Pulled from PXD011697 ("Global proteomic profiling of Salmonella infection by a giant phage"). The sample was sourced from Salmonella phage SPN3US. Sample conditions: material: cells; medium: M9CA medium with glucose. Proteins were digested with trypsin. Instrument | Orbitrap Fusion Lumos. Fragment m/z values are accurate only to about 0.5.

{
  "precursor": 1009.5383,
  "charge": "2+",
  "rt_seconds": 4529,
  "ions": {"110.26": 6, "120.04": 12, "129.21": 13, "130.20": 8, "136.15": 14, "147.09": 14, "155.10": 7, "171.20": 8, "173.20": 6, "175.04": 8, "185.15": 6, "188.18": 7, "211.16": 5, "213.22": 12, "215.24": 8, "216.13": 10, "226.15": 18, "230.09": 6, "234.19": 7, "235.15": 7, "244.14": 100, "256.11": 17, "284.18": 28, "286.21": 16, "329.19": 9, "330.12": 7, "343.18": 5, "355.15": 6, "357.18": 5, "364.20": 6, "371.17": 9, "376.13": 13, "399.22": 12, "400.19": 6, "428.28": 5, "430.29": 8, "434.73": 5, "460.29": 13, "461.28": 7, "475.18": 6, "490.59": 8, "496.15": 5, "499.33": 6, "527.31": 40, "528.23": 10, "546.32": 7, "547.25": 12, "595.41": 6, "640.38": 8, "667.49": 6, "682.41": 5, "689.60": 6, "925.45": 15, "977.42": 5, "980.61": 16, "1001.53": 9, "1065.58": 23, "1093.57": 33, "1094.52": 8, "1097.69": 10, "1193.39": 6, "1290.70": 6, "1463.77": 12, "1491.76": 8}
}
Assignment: RAEAAPAAAGGGIPGMLPWPK
Chance of being right: 99%
Mods: none; Precursor neutral mass: 2017.062 Da; Order not shown by the fragments: R1-E3, P6-A7, A8-G12, P14-M16
Peak labels:
m/z 129.21: a1 or y1-H2O
m/z 147.09: y1
m/z 211.16: b2-NH3
m/z 226.15: y2-H2O
m/z 244.14: y2
m/z 329.19: a3
m/z 357.18: b3
m/z 428.28: b4
m/z 430.29: y3
m/z 499.33: b5
m/z 527.31: y4
m/z 528.23: y4 iso1
m/z 547.25: b13++
m/z 640.38: y5
m/z 667.49: b7
m/z 925.45: y8
m/z 980.61: b12
m/z 1065.58: a13
m/z 1093.57: b13
m/z 1094.52: b13 iso1
m/z 1463.77: a17
m/z 1491.76: b17